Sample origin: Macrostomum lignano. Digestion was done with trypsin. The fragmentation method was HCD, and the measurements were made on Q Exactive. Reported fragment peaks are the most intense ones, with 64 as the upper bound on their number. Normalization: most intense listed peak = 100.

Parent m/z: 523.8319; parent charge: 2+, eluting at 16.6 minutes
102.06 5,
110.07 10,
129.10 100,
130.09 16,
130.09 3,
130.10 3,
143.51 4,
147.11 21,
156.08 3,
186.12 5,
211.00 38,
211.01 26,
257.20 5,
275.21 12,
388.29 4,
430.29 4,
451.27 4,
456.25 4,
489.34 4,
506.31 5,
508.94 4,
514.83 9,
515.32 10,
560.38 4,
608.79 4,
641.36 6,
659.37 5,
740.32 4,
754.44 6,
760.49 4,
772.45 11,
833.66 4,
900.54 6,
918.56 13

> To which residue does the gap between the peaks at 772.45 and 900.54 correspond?
Gap 128.09: lysine (K), residue mass 128.09.

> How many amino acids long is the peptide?
The peptide is 10 residues long.

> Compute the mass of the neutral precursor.
1045.649 Da; that is (m/z − 1.00728) times 2.

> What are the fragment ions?
129.10 = y1-18, 147.11 = y1, 130.09 = y1-17, 918.56 = y9, 275.21 = y2, 772.45 = b8, 515.32 = parent-17^2+, 514.83 = parent-18^2+, 900.54 = b9, 641.36 = b7-18, 754.44 = b8-18, 257.20 = y2-18, 186.12 = b2, 659.37 = b7, 388.29 = y3, 451.27 = y9-17^2+, 760.49 = y7, 489.34 = y4, 560.38 = y5

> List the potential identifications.
KGTSLATIKK 0.99

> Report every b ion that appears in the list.
b2, b7, b8 and b9.

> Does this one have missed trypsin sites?
2, C-terminal to K1 and K9.